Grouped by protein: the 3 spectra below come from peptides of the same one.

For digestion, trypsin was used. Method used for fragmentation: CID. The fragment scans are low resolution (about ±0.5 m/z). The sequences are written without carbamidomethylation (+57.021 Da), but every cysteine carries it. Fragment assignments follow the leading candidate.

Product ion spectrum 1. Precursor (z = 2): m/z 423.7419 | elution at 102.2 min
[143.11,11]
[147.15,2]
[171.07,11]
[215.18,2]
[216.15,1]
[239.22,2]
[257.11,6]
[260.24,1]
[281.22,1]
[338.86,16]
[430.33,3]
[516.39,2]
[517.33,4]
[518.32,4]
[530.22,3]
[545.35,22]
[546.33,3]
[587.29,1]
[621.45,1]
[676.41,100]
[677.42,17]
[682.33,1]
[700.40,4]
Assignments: 147.15 is y1 +K, 260.24 is y2 +I, 430.33 is y4 +IG, 545.35 is y5 +D, 676.41 is y6 +M, 338.86 is y6++, 171.07 is b2 +GL, 530.22 is b5 +MDI, 587.29 is b6 +G, 700.40 is b7 +I, 143.11 is a2, 546.33 is y5 13C, 677.42 is y6 13C
Interpretation: GLMDIGIK (confident, 99%)

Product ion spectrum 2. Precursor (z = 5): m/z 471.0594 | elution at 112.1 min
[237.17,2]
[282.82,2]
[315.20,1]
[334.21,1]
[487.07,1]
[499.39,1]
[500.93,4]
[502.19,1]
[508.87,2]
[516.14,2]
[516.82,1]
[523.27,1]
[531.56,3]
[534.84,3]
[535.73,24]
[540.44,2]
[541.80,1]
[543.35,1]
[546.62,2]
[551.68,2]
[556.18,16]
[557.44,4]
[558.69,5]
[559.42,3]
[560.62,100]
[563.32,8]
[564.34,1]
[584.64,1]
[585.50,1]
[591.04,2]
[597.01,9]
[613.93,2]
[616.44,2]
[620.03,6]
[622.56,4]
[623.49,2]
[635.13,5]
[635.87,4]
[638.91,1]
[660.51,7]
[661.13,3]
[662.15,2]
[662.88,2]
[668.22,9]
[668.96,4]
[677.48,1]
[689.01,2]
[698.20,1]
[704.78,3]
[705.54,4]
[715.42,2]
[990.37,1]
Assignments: 616.44 is y5, 563.32 is y9++, 620.03 is y10++ +L, 704.78 is y12++ +GL, 516.14 is y13+++ +H, 597.01 is y16+++ +NAG, 635.13 is y17+++ +D, 282.82 is b5++, 557.44 is b11++, 668.22 is y18+++ or y11-NH3++
Interpretation: IVHVDNAGHGLLWSHVQDILK (confident, 99%)

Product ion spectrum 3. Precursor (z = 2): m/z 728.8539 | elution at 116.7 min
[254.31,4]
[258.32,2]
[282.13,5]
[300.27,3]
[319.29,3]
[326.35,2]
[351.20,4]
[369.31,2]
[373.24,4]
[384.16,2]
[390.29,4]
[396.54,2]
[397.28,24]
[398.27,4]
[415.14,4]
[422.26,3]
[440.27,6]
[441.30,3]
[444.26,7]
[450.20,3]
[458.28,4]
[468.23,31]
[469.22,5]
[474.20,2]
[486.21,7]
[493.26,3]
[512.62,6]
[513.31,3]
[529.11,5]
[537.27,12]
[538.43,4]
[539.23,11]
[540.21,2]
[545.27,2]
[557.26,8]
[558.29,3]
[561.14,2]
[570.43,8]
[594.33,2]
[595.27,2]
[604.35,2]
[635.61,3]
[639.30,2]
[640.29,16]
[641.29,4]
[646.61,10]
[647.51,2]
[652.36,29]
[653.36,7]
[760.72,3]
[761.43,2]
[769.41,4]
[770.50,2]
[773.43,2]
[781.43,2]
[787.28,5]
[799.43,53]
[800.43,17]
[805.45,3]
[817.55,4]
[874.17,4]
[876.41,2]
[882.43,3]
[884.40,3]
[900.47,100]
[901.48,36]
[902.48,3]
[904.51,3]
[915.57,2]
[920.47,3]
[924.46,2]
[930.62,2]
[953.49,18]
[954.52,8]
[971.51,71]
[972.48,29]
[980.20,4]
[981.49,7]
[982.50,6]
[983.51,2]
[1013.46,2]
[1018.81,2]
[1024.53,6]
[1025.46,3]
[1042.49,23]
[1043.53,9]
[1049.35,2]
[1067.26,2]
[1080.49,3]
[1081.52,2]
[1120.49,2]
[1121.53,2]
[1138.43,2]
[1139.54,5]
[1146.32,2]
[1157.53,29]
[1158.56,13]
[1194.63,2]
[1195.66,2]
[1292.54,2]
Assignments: 319.29 is y3 +TAK, 390.29 is y4 +A, 537.27 is y5 +F, 652.36 is y6 +D, 799.43 is y7 +F, 900.47 is y8 +T, 971.51 is y9 +A, 1042.49 is y10 +A, 1157.53 is y11 +D, 300.27 is b3 +EGI, 415.14 is b4 +D, 486.21 is b5 +A, 557.26 is b6 +A, 805.45 is b8 +TF, 920.47 is b9 +D, 1138.43 is b11 +FA, 373.24 is y4-NH3, 781.43 is y7-H2O, 882.43 is y8-H2O, 953.49 is y9-H2O, 1024.53 is y10-H2O, 1139.54 is y11-H2O, 570.43 is y11-H2O++, 282.13 is b3-H2O, 397.28 is b4-H2O, 468.23 is b5-H2O, 539.23 is b6-H2O, 640.29 is b7-H2O, 787.28 is b8-H2O, 1120.49 is b11-H2O, 1292.54 is b13-H2O, 458.28 is a5, 398.27 is b4-H2O 13C, 538.43 is y5 13C, 540.21 is b6-H2O 13C, 558.29 is b6 13C, 641.29 is b7-H2O 13C, 653.36 is y6 13C, 800.43 is y7 13C, 901.48 is y8 13C, 954.52 is y9-H2O 13C, 972.48 is y9 13C, 1043.53 is y10 13C, 1158.56 is y11 13C
Interpretation: EGIDAATFDFATAK (confident, 99%)

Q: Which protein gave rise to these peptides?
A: AMP-ligase (Bd3151, Q6MIK4, Bdellovibrio bacteriovorus).

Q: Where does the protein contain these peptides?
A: IVHVDNAGHGLLWSHVQDILK (202-222), GLMDIGIK (307-314), EGIDAATFDFATAK (742-755).

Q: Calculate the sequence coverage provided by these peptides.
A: They cover 43 of 805 residues (5%).